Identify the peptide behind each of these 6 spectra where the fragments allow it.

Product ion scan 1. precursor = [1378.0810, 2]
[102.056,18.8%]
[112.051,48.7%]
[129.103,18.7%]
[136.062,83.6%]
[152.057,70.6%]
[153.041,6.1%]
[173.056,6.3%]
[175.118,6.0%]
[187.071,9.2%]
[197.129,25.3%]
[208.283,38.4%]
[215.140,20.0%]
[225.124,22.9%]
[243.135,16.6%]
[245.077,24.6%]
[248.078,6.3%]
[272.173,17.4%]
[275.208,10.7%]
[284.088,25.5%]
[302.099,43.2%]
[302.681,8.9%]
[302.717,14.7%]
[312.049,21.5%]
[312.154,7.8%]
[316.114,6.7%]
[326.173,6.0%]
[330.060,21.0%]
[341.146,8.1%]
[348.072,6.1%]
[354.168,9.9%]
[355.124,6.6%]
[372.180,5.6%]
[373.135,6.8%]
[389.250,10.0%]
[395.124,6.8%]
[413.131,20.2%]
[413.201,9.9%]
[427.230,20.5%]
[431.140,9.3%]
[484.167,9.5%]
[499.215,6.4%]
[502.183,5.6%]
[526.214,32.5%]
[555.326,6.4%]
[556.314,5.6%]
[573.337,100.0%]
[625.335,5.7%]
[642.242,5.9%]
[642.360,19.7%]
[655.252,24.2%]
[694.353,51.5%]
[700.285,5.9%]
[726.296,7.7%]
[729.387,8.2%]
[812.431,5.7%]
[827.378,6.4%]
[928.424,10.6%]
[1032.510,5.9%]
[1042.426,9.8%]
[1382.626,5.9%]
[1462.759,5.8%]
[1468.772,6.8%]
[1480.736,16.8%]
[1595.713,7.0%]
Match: ELEGDEAGTGTPVDTSS[+79.9663]VTSS[+79.9663]PSNKK as its M+2 isotope (30%); ELEGDEAGTGTPVDT[+79.9663]SSVTSS[+79.9663]PSNKK as its M+2 isotope (30%); ELEGDEAGTGTPVDTS[+79.9663]SVTSS[+79.9663]PSNKK as its M+2 isotope (25%); anything else (15%)
Protein: Translocation protein (NCU02681, Q7SH48)
Assignments (first sequence): y2 275.208 | y3 389.250 | y5 573.337 | y7 827.378 | y8 928.424 | b2 243.135 | b3 372.180 | y1-H2O 129.103 | y5-H2O 555.326 | y5-NH3 556.314 | y6-H3PO4 642.360 | y7-H3PO4 729.387 | y15-H3PO4 1595.713 | b2-H2O 225.124 | b3-H2O 354.168 | b5-H2O 526.214 | b6-H2O 655.252 | b7-H2O 726.296 | b11-H2O 1042.426 | a1 102.056 | a2 215.140 | int. EGD-H2O 284.088 | int. EGD 302.099 | int. PVD 312.154 | int. DEA 316.114 | int. GDEA 373.135 | int. PSNK 427.230 | int. EGDE 431.140

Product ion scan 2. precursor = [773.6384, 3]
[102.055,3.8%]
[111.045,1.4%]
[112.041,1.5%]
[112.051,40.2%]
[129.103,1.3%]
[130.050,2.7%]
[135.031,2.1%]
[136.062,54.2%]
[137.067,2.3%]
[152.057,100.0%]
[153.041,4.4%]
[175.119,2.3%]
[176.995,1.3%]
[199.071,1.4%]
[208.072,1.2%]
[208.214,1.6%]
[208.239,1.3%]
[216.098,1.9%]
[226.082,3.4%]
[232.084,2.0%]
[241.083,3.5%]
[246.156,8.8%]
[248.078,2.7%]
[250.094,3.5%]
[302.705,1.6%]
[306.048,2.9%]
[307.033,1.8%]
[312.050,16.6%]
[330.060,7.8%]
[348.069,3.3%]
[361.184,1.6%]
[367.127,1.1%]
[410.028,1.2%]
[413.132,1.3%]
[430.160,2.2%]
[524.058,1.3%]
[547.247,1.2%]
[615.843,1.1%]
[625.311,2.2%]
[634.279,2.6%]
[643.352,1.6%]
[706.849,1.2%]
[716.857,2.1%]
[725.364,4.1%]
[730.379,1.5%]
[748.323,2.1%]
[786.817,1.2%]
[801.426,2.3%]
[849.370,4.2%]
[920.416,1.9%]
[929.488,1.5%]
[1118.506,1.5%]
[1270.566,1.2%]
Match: unassigned

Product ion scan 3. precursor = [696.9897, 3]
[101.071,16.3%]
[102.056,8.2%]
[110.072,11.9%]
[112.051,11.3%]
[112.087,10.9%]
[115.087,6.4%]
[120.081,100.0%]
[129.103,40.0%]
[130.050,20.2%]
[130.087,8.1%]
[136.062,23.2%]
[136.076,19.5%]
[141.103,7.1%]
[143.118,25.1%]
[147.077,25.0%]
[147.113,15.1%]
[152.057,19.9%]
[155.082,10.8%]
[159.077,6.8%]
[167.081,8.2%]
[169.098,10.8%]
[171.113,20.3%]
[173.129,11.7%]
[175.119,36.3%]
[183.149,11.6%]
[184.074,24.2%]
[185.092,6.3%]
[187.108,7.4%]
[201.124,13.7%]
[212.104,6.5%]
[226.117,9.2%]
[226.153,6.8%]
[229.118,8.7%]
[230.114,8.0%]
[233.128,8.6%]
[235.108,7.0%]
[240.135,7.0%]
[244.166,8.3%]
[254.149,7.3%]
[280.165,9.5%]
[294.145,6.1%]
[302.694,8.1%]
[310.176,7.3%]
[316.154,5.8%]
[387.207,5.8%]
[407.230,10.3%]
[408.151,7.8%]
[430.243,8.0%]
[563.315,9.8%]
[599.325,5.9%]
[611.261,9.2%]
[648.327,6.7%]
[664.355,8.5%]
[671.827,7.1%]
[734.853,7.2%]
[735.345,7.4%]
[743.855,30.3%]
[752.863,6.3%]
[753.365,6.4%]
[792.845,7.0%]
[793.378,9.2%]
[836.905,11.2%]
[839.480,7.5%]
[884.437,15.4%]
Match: GLFSVGSGGSSS[+79.9663]PSRSQPASR as its M+1 isotope (40%); GLFSVGSGGSSSPSRS[+79.9663]QPASR as its M+1 isotope (15%); GLFSVGSGGSSSPS[+79.9663]RSQPASR as its M+1 isotope (15%); GLFSVGSGGSS[+79.9663]SPSRSQPASR as its M+1 isotope (10%); anything else (20%)
Assignments (first sequence): y1 175.119 | y4 430.243 | y16 2+ 792.845 | b2 171.113 | b7 648.327 | y11-H2O 2+ 611.261 | y14-H3PO4 2+ 671.827 | y16-H3PO4 2+ 743.855 | y17-H3PO4 2+ 793.378 | y18-H3PO4 2+ 836.905 | b4-H2O 387.207 | a2 143.118 | immonium Q 101.071 | immonium R-NH3 112.087 | immonium F 120.081

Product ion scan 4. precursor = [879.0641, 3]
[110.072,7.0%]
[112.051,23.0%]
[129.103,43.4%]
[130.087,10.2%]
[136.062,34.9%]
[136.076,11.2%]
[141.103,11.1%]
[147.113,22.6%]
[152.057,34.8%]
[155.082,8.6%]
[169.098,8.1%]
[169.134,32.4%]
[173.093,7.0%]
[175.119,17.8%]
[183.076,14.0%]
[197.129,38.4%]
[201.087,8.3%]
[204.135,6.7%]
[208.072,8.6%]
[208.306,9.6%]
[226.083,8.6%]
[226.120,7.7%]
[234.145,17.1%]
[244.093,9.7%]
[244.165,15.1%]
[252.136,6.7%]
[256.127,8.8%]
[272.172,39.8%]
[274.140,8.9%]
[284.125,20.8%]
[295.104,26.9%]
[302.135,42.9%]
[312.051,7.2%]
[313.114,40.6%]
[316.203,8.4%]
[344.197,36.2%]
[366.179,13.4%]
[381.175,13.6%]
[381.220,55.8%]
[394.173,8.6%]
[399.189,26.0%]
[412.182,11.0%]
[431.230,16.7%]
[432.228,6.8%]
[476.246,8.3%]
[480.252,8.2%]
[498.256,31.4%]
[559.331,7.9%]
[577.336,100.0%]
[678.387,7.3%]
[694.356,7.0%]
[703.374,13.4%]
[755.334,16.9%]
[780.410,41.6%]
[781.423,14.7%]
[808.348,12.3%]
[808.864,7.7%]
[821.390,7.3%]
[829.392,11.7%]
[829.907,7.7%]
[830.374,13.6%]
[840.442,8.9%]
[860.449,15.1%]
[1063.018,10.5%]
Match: ENS[+79.9663]VPGPSSSSAASASGGAIHGAVNGTGK as its M+1 isotope (50%); ENSVPGPSSSSAASAS[+79.9663]GGAIHGAVNGTGK as its M+1 isotope (20%); ENSVPGPSSSSAAS[+79.9663]ASGGAIHGAVNGTGK as its M+1 isotope (10%); anything else (20%)
Assignments (first sequence): y1 147.113 | y2 204.135 | y5 476.246 | y8 703.374 | y25 2+ 1063.018 | b2 244.093 | y1-H2O 129.103 | y1-NH3 130.087 | y4-H2O 344.197 | y4-NH3 2+ 173.093 | b2-H2O 226.083 | b3-H3PO4 313.114 | b4-H3PO4 412.182 | immonium H 110.072

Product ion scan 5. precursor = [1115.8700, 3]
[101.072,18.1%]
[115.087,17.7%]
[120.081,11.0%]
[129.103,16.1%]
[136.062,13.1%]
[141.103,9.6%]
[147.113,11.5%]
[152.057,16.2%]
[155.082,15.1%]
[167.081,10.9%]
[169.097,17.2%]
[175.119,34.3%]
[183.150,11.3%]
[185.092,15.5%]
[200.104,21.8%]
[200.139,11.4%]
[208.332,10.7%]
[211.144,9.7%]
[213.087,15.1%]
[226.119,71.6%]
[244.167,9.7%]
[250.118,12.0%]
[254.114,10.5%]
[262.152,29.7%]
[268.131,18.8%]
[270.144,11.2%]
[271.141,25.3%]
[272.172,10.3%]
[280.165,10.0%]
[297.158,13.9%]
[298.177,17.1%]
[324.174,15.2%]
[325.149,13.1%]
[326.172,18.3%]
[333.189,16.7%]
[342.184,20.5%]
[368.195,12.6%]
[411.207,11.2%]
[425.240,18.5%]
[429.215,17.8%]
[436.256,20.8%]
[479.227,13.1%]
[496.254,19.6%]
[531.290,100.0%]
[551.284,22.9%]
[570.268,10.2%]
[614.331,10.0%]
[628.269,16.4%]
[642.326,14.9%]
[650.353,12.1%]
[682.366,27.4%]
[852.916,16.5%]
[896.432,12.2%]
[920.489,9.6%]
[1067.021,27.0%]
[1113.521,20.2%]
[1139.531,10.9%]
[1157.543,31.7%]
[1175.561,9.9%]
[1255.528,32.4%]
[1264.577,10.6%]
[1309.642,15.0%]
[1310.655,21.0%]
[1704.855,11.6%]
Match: QAAPQPIDVSITLAGPSTEAAAPDTETT[+79.9663]PTASR as its M+1 isotope (85%); anything else (15%)
Modifications: phosphorylation on T28
Chemical formula: C138H227N38O56P
Calculated mass: 3343.5821 Da
Protein: MYND-type zinc finger protein samB (NCU01252, Q1K6K2)
Assignments: y1 175.119 | y2 262.152 | y3 333.189 | y5 531.290 | y11 1255.528 | y11 2+ 628.269 | b2 200.104 | b3 271.141 | b4 368.195 | b5 496.254 | b9 920.489 | y6-H3PO4 614.331 | y11-H3PO4 1157.543 | b3-NH3 254.114 | b5-NH3 479.227 | a1 101.072 | int. AGP 226.119 | int. PTA 270.144 | int. APQ 297.158 | int. PID 326.172 | int. PIDV 425.240 | int. PQPI 436.256 | int. PQPID 551.284 | int. PQPIDV 650.353

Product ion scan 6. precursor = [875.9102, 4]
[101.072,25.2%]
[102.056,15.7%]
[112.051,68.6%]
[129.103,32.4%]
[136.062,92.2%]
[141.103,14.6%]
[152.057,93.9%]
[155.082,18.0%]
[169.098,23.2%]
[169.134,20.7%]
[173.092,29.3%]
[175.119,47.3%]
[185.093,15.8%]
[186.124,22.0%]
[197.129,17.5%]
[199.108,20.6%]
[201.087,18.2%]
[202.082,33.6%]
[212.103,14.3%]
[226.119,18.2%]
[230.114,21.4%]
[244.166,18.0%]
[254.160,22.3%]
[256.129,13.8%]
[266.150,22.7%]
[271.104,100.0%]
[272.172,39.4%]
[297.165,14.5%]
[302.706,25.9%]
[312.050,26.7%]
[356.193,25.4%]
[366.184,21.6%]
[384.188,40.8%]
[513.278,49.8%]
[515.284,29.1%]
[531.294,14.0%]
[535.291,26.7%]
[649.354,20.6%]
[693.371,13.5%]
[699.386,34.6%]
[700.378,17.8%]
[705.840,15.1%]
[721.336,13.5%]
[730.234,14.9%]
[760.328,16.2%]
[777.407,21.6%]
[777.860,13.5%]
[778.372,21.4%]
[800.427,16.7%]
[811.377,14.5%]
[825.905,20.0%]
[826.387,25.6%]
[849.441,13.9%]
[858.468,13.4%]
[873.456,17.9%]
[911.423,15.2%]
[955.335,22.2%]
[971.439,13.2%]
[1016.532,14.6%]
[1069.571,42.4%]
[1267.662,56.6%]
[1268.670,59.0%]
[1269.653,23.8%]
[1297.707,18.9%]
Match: unknown

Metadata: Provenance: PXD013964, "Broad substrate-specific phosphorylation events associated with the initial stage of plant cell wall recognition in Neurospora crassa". The sample originates from Neurospora crassa. Cleavage enzyme: trypsin. Instrument | Q Exactive.